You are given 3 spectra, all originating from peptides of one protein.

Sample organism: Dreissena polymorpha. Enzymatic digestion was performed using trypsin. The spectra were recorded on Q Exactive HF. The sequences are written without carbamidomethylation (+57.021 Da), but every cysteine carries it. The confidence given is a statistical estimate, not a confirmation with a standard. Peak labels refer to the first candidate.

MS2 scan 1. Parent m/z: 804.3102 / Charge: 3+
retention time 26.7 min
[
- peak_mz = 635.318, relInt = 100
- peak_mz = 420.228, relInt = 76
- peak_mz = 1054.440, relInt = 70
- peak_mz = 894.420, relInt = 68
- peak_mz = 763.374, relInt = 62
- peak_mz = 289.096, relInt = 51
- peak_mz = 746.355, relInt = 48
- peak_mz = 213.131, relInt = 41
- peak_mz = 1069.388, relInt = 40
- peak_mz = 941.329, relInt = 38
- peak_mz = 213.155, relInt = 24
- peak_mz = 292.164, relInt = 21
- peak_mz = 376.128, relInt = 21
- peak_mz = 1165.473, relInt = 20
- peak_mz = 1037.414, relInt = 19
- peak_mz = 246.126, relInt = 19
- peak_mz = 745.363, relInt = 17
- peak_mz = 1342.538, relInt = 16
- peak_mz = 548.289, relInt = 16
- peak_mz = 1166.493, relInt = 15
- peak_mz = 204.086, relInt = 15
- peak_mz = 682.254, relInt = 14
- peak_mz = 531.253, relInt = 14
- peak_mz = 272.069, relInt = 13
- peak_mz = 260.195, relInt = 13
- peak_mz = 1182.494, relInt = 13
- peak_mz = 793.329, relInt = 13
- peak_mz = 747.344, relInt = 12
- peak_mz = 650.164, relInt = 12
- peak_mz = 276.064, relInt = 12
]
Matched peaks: 260.20 (y2 +IK), 420.23 (y3 +C), 548.29 (y4 +Q), 635.32 (y5 +S), 763.37 (y6 +Q), 894.42 (y7 +M), 1054.44 (y8 +C), 1182.49 (y9 +Q), 1342.54 (y10 +C), 793.33 (y12²⁺ +DQ), 292.16 (b2 +YK), 682.25 (b5 +CDD), 941.33 (b8 +GSD), 1069.39 (b9 +Q), 531.25 (y4-NH3), 745.36 (y6-H2O), 746.36 (y6-NH3), 1037.41 (y8-NH3), 1165.47 (y9-NH3), 276.06 (internal-CD), 289.10 (internal-QC), 376.13 (internal-SQC)
Rank 1: YKCDDGSDQCQCMQSQCIK
Conf.: 0.99

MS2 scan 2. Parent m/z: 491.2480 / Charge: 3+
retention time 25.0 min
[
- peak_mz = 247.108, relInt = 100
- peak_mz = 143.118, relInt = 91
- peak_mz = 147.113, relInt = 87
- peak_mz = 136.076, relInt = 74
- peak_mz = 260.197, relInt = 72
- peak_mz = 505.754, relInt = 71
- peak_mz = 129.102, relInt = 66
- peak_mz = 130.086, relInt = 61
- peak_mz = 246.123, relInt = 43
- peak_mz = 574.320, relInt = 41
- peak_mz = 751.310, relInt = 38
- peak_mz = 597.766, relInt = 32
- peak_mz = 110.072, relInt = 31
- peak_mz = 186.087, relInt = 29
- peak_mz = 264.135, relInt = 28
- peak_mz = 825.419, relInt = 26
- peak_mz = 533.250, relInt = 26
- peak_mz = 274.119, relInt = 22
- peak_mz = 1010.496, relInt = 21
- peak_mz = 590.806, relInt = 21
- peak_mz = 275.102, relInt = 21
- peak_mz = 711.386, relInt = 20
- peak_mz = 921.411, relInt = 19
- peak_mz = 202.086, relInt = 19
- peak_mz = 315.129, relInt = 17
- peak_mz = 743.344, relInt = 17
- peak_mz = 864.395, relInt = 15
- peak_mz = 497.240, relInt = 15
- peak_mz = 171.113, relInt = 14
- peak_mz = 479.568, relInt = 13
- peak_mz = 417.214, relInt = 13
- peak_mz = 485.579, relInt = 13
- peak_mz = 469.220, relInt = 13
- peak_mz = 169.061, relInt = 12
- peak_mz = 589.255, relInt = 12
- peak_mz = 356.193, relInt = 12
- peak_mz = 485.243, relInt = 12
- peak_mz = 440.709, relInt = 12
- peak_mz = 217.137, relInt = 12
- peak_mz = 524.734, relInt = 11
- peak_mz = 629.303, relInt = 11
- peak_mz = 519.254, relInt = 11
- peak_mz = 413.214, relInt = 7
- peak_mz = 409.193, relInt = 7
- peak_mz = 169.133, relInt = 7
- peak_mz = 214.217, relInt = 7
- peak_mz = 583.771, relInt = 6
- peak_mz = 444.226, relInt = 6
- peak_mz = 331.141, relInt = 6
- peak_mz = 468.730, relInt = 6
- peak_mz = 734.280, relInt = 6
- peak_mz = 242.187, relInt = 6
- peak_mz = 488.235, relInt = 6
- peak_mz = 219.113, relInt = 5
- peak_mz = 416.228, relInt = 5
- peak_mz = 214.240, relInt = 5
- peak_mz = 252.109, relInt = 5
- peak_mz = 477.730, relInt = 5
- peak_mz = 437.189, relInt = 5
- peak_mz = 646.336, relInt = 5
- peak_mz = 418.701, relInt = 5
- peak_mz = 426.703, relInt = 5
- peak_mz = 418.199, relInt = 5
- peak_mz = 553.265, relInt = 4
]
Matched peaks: 147.11 (y1 +K), 260.20 (y2 +I), 574.32 (y5 +GQE), 356.19 (y6²⁺ +H), 825.42 (y7 +N), 413.21 (y7²⁺), 1010.50 (y9 +GQ), 505.75 (y9²⁺), 590.81 (y11²⁺ +GI), 519.25 (b5), 129.10 (y1-H2O), 130.09 (y1-NH3), 242.19 (y2-H2O), 468.73 (y8-NH3²⁺), 497.24 (y9-NH3²⁺), 274.12 (b2-H2O), 275.10 (b2-NH3), 331.14 (b3-H2O), 444.23 (b4-H2O), 629.30 (b6-H2O), 743.34 (b7-H2O), 440.71 (b8-H2O²⁺), 469.22 (b9-H2O²⁺), 533.25 (b10-H2O²⁺), 597.77 (b11-H2O²⁺), 264.14 (a2), 485.24 (precursor-H2O³⁺), 143.12 (internal-GI-CO), 171.11 (internal-GI), 186.09 (internal-GQ), 252.11 (internal-NH), 315.13 (internal-GQE), 437.19 (internal-GQNH), 110.07 (imm. H), 136.08 (imm. Y), 485.58 (precursor-H2O³⁺ 13C)
Rank 1: QYGIGQNHGQEIK
Conf.: 0.99

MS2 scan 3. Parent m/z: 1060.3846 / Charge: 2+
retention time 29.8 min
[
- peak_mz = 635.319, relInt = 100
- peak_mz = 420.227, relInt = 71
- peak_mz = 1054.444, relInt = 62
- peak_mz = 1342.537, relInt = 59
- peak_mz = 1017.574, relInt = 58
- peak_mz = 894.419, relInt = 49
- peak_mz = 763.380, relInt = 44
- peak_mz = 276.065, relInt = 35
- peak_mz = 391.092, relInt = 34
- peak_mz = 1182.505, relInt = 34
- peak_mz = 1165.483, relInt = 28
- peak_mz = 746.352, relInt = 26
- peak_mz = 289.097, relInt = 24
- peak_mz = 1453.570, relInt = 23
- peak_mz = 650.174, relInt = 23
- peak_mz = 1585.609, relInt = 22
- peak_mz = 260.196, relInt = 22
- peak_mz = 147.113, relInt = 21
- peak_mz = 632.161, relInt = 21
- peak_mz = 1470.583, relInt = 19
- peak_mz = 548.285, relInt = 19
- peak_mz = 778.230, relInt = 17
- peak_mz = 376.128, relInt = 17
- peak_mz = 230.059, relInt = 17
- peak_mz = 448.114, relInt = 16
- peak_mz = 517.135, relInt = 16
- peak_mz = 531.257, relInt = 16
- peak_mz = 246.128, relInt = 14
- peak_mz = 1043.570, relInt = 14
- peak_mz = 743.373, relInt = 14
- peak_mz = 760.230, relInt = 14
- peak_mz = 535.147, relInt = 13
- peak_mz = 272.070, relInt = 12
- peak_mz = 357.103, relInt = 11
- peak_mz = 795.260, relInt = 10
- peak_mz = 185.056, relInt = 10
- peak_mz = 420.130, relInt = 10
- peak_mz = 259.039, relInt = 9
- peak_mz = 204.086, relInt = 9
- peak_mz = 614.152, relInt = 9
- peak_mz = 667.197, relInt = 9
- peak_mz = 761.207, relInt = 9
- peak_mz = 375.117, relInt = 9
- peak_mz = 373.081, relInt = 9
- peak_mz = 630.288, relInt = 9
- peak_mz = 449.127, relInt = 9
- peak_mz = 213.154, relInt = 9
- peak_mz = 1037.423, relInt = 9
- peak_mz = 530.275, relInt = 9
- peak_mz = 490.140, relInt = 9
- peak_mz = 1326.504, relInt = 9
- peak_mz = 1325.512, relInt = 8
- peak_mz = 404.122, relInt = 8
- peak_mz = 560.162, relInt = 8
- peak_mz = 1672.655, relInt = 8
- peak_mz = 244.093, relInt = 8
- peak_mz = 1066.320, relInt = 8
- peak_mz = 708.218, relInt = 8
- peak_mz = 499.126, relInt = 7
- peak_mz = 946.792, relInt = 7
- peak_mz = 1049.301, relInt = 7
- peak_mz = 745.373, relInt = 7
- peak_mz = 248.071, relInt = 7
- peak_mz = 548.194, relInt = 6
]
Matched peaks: 147.11 (y1 +K), 260.20 (y2 +I), 420.23 (y3 +C), 548.29 (y4 +Q), 635.32 (y5 +S), 763.38 (y6 +Q), 894.42 (y7 +M), 1054.44 (y8 +C), 1182.51 (y9 +Q), 1342.54 (y10 +C), 1470.58 (y11 +Q), 1585.61 (y12 +D), 1672.66 (y13 +S), 276.07 (b2 +CD), 391.09 (b3 +D), 448.11 (b4 +G), 535.15 (b5 +S), 650.17 (b6 +D), 778.23 (b7 +Q), 1066.32 (b9 +CQ), 530.28 (y4-H2O), 531.26 (y4-NH3), 745.37 (y6-H2O), 746.35 (y6-NH3), 1037.42 (y8-NH3), 1165.48 (y9-NH3), 1325.51 (y10-NH3), 1453.57 (y11-NH3), 373.08 (b3-H2O), 517.14 (b5-H2O), 632.16 (b6-H2O), 761.21 (b7-NH3), 1049.30 (b9-NH3), 248.07 (a2), 244.09 (internal-DQ), 289.10 (internal-QC), 375.12 (internal-DDGS), 376.13 (internal-SQC), 404.12 (internal-DQC), 449.13 (internal-CQC), 548.19 (internal-QCMQ), 1326.50 (y10-NH3 13C)
Rank 1: CDDGSDQCQCMQSQCIK
Conf.: 0.99

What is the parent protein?
Alpha-macroglobulin receptor-binding domain-containing protein (DPMN_187016, A0A9D4DN83).

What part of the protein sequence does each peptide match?
QYGIGQNHGQEIK (213-225), YKCDDGSDQCQCMQSQCIK (226-244), CDDGSDQCQCMQSQCIK (228-244).

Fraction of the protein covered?
Residues covered: 32; residues in the protein: 332; coverage: 10%.